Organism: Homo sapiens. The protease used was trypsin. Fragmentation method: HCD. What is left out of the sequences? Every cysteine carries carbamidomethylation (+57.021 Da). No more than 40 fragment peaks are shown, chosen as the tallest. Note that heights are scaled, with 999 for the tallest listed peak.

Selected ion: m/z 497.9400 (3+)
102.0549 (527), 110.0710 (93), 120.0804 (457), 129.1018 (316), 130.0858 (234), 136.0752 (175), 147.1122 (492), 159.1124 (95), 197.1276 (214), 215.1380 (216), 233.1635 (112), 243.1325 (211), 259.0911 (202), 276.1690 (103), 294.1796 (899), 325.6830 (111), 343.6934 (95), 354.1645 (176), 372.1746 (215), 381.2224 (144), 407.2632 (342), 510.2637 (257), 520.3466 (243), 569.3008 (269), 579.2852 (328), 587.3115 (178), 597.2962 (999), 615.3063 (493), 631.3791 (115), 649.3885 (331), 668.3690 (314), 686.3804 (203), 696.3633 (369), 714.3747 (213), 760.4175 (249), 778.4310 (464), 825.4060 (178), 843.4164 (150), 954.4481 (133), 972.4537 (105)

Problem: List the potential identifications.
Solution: EIRESVEELLFK
Estimated probability: 99%

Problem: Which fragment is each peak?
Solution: y1 (147.1122) | y2 (294.1796) | y3 (407.2632) | y4 (520.3466) | y5 (649.3885) | y6 (778.4310) | b2 (243.1325) | b5 (615.3063) | b6 (714.3747) | b7 (843.4164) | b8 (972.4537) | y1-H2O (129.1018) | y1-NH3 (130.0858) | y2-H2O (276.1690) | y5-H2O (631.3791) | y6-H2O (760.4175) | b3-H2O (381.2224) | b4-H2O (510.2637) | b5-H2O (597.2962) | b6-H2O (696.3633) | b7-H2O (825.4060) | b8-H2O (954.4481) | a1 (102.0549) | a2 (215.1380) | a5 (587.3115) | a6 (686.3804) | int. EE (259.0911) | int. EEL-H2O (354.1645) | int. EEL (372.1746) | immonium F (120.0804)

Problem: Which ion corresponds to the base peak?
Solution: m/z 597.2962 is assigned as b5-H2O, that is, the first 5 residues (EIRES), charge 1+ after loss of water.